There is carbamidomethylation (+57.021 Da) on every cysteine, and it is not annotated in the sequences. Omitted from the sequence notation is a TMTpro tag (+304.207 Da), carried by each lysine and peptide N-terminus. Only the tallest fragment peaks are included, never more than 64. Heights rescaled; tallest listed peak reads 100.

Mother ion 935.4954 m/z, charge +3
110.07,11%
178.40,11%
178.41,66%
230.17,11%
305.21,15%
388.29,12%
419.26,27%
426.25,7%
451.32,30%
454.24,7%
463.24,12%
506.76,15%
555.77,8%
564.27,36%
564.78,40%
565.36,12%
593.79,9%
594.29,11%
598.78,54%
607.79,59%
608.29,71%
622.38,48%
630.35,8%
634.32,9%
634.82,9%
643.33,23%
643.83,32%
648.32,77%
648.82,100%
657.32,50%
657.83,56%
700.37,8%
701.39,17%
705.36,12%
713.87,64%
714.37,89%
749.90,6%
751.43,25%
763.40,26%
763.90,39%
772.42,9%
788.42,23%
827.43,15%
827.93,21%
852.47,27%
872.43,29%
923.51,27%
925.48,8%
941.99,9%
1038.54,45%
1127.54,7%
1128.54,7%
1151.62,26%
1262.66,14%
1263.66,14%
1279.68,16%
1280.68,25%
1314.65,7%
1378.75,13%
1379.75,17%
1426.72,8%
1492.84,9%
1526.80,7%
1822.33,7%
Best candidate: NPNASHSDSVLVQIDATEGNK
Confidence in the match: very strong, 99%
Formula: C106[13C]14H196N30[15N]4O42
Bond coverage: 19 of 20
Organism: Homo sapiens
Matched peaks: y1 at 451.32; y2 at 565.36; y3 at 622.38; y4 at 751.43; y5 at 852.47; y6 at 923.51; y7 at 1038.54; y8 at 1151.62; y9 at 1279.68; y10 at 1378.75; b1 at 419.26; b3 at 630.35; b4 at 701.39; b5 at 788.42; b6 at 925.48; b6++ at 463.24; b7++ at 506.76; b8 at 1127.54; b8++ at 564.27; b9++ at 607.79; b10++ at 657.32; b11 at 1426.72; b11++ at 713.87; b12++ at 763.40; b13++ at 827.43; y9-NH3 at 1262.66; b6-H2O++ at 454.24; b9-H2O++ at 598.78; b10-H2O++ at 648.32; imm. H at 110.07; whole tag at 305.21; b8++ iso1 at 564.78; b9++ iso1 at 608.29; b10-H2O++ iso1 at 648.82; b10++ iso1 at 657.83; b11++ iso1 at 714.37; b12++ iso1 at 763.90; b13++ iso1 at 827.93; b8 iso1 at 1128.54; y9-NH3 iso1 at 1263.66; y9 iso1 at 1280.68; y10 iso1 at 1379.75

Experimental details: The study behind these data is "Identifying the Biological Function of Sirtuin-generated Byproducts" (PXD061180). The sample comes from Homo sapiens. Proteolysis was carried out with trypsin. Recorded with HCD fragmentation (instrument: Orbitrap Fusion Lumos).